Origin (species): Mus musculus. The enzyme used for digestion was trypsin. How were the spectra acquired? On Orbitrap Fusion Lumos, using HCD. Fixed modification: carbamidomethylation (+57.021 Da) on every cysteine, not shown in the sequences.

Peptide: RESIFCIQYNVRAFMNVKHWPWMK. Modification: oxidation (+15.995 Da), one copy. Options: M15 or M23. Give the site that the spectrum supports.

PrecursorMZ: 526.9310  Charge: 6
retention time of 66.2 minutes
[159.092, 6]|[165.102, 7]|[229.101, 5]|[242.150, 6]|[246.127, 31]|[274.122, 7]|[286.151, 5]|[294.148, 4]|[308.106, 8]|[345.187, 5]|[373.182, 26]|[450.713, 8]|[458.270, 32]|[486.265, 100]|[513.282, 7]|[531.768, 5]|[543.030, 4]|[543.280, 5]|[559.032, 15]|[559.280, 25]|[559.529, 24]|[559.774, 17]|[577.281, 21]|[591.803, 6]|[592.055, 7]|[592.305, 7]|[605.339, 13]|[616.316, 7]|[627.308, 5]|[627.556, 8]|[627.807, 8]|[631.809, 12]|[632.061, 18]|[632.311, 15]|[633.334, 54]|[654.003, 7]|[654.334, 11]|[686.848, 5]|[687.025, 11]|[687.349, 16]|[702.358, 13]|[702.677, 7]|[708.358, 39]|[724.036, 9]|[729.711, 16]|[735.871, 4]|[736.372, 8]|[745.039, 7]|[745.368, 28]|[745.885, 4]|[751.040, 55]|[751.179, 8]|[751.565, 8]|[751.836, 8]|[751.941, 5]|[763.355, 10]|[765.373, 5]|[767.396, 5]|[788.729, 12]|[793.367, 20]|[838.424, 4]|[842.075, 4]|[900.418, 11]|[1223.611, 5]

y4 at 577.281, y5 at 763.355 and y6 at 900.418 can be explained by M23 but not by M15. The modification is on M23: RESIFCIQYNVRAFMNVKHWPWM(ox)K.

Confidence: 99%
Peak labels: 294.15 = y2; 577.28 = y4; 763.36 = y5; 900.42 = y6; 450.71 = y6^2+; 654.00 = y15^3+; 708.36 = y16^3+; 751.04 = y17^3+; 788.73 = y18^3+; 842.08 = y19^3+; 286.15 = b2; 373.18 = b3; 486.27 = b4; 633.33 = b5; 793.37 = b6; 513.28 = y4-64; 616.32 = b5-17; 345.19 = a3; 458.27 = a4; 605.34 = a5; 765.37 = a6; 242.15 = internal IQ; 246.13 = internal CI-28; 274.12 = internal CI; 308.11 = internal FC; 159.09 = Imm-W; 654.33 = y15^3+ isotope